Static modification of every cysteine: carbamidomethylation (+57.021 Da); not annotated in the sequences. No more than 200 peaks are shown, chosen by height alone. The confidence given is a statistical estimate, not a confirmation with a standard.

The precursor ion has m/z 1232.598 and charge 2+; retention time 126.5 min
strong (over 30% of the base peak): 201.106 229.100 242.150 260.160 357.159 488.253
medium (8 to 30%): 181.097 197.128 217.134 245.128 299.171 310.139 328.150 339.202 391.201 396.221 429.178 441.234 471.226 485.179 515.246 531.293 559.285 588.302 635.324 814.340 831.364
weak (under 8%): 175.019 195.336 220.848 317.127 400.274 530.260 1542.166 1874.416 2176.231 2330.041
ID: DTLNAMNAPLQGYPTELFPMQL
Assignment confidence: fairly confident, 90%
Close rivals: none
Theoretical neutral mass: 2463.1814 Da
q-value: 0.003
Protein: ATP-dependent 6-phosphofructokinase subunit beta (PFK2, P16862)
Cleavage: one end was not made by the enzyme
Order taken from the database: D1-A5, M6-A8, P9-L17, Q21-L22
Peak assignments: y2-H2O (242.150) | y2 (260.160) | internal-LNA (299.171) | internal-PTE-H2O (310.139) | internal-NAM (317.127) | internal-PTE (328.150) | internal-PLQ (339.202) | internal-PMQ (357.159) | y3 (391.201) | internal-NAPL (396.221) | internal-PTEL (441.234) | y4-NH3 (471.226) | y4 (488.253) | b5 (515.246) | internal-PLQGY (559.285) | internal-PTELF (588.302) | y5 (635.324) | b8-NH3 (814.340) | b8 (831.364)

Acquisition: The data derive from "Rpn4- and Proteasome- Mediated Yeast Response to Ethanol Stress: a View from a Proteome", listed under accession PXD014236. This sample is of Saccharomyces cerevisiae origin. Conditions of this sample: medium: YPD. Proteins were digested with trypsin. The mass spectrometer used for acquisition was Q Exactive HF.